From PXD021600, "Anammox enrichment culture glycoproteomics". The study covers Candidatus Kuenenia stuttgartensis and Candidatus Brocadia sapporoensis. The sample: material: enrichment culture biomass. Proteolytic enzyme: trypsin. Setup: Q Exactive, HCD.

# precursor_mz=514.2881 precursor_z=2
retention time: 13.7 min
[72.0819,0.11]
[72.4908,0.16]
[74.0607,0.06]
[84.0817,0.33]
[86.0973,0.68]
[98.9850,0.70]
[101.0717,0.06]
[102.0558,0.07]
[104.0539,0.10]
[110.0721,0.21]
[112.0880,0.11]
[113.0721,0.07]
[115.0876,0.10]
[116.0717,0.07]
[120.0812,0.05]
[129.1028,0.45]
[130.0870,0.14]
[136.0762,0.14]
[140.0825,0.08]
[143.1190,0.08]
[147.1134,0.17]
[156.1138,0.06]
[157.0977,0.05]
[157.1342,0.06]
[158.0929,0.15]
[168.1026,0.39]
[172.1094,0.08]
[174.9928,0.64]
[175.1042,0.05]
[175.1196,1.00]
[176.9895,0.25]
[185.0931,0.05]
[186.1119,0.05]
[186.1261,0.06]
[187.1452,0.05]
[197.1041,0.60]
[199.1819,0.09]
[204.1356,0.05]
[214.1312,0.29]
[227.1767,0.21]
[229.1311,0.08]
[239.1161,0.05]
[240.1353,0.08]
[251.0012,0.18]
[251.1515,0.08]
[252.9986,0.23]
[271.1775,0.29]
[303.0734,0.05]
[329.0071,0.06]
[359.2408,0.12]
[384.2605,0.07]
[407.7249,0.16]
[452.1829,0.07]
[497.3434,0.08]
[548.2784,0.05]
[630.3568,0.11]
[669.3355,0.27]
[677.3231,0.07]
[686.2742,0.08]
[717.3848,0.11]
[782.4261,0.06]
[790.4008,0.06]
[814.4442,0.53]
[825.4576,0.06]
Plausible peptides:
- GRPSAAEIAR - 0.99
Formula: C42H74N16O14 | Calculated monoisotopic mass: 1026.5570 Da | Error: +4.5 ppm | Cleavages seen: 6 of 9 | Neutral mass: 1026.562 Da
Explained peaks: immonium L/I = 86.0973; immonium E = 102.0558; immonium R-NH3 = 112.0880; y1-NH3+ = 158.0929; y1+ = 175.1196; b2-NH3+ = 197.1041; b2+ = 214.1312; y2-NH3+ = 229.1311; y3+ = 359.2408; y8++ = 407.7249; y6+ = 630.3568; b7+ = 669.3355; y7+ = 717.3848; b8+ = 782.4261; y8+ = 814.4442